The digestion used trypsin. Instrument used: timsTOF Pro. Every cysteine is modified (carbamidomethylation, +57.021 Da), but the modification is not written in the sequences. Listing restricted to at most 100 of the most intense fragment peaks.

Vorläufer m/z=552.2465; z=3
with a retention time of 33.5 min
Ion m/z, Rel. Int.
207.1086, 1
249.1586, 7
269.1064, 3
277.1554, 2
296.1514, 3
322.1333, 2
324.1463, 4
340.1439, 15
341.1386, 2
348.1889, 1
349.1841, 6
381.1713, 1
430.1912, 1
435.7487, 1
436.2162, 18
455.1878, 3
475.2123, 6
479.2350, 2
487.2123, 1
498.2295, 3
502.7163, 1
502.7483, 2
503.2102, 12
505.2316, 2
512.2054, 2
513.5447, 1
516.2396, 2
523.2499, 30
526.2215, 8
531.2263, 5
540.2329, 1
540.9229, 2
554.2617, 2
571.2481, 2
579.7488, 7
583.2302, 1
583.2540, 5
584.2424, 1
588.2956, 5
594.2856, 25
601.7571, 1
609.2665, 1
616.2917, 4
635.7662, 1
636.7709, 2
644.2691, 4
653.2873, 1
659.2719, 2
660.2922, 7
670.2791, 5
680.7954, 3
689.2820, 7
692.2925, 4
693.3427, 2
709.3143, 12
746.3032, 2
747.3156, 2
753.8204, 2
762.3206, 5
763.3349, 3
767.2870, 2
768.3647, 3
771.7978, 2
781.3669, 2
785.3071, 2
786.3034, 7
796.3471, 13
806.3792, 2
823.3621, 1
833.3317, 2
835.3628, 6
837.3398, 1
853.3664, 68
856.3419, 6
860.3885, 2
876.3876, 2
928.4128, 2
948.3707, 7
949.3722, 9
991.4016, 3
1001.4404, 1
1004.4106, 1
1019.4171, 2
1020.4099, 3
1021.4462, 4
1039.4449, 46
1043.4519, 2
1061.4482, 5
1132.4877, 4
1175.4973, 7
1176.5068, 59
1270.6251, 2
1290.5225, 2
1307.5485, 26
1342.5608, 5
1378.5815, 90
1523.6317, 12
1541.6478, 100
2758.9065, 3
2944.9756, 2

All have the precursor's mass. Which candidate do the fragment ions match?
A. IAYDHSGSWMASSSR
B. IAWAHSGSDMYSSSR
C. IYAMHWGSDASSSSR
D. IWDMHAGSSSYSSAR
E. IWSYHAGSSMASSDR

Best fit: C

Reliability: 99%
Labelled peaks: 249.16 is a2; 269.11 is int MH; 277.16 is b2; 296.15 is int HW-CO; 324.15 is int HW; 340.14 is int AMH; 348.19 is b3; 349.18 is y3; 436.22 is y4; 455.19 is int MHW; 479.24 is b4; 503.21 is int YAMH; 505.23 is y5-H2O; 512.21 is int MHWG; 523.25 is y5; 526.22 is int AMHW; 531.23 is b9 2+; 579.75 is y11-H2O 2+; 588.30 is a5; 594.29 is y6; 616.29 is b5; 680.80 is y13-H2O 2+; 692.29 is y7-NH3; 709.31 is y7; 762.32 is y14-H2O 2+; 796.35 is y8; 835.36 is y9-H2O; 853.37 is y9; 928.41 is b8-H2O; 1021.45 is y10-H2O; 1039.44 is y10; 1043.45 is b9-H2O; 1061.45 is b9; 1132.49 is b10; 1176.51 is y11; 1290.52 is y12-NH3; 1307.55 is y12; 1378.58 is y13; 1523.63 is y14-H2O; 1541.65 is y14